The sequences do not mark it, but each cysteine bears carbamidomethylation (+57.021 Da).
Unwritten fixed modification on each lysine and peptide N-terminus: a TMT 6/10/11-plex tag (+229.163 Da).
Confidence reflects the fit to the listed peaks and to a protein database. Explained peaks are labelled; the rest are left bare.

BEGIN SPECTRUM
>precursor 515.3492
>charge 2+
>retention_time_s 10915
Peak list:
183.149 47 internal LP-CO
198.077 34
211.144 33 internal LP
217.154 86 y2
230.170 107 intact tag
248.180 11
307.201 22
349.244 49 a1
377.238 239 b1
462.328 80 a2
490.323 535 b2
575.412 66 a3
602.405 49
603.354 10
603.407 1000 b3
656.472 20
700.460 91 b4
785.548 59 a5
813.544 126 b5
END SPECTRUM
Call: FLLPIVV
Confidence in the match: 0.95
PTMs: only the fixed ones
Molecular formula: C50[13C]4H89N8[15N]O10
Precursor mass error: +0.1 ppm
Share of listed intensity explained: 95%
Bonds covered: 5 of 6
From protein: Serine/threonine-protein phosphatase 4 regulatory subunit 1 (PPP4R1, Q8TF05)
Organism: Homo sapiens

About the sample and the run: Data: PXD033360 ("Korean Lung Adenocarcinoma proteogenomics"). Origin (species): Homo sapiens. Conditions of this sample: material: lung tissue; clinical group: never-smoker lung adenocarcinoma without EGFR or ALK alteration; extract: tryptic peptides, high-pH reversed-phase fraction, global proteome; fraction: 11. The proteins were cleaved with trypsin. The peptide ions were fragmented by HCD; the mass spectrometer was Q Exactive.